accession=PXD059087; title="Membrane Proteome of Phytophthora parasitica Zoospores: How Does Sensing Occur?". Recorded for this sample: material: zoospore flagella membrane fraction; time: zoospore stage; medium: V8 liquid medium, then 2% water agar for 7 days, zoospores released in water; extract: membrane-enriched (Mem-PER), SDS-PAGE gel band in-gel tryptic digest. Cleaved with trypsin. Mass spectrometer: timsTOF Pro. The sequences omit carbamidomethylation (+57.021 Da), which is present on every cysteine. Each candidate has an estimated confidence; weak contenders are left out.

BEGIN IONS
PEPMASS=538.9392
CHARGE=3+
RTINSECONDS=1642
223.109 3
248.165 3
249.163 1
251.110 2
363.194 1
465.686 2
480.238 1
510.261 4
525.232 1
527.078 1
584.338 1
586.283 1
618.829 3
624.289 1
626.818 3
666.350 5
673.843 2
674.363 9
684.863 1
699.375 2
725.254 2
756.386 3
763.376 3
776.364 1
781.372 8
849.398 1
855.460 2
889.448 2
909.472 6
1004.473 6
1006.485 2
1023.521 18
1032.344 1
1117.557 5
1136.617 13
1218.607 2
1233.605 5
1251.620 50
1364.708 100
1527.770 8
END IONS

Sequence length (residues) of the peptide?
The peptide is 14 residues long.

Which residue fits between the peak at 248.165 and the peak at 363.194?
Between the peaks lies a gap of 115.029, matching aspartate (D), for which the residue mass is 115.027.

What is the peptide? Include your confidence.
SYLDINKDGVFDTK
Confidence in the match: almost certain
Other contenders: none

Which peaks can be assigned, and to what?
y2 (248.165) | y3 (363.194) | y4 (510.261) | y6 (666.350) | y7 (781.372) | y8 (909.472) | y9 (1023.521) | y10 (1136.617) | y11 (1251.620) | y12 (1364.708) | y13 (1527.770) | b9 (1006.485) | b11^2 (626.818) | y7-H2O (763.376) | y11-H2O (1233.605) | y12-H2O^2 (673.843) | a2 (223.109)

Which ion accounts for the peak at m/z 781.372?
Peak at m/z 781.372, assigned y7: the last 7 residues (DGVFDTK), charge 1+.

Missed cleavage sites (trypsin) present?
1 (after K7).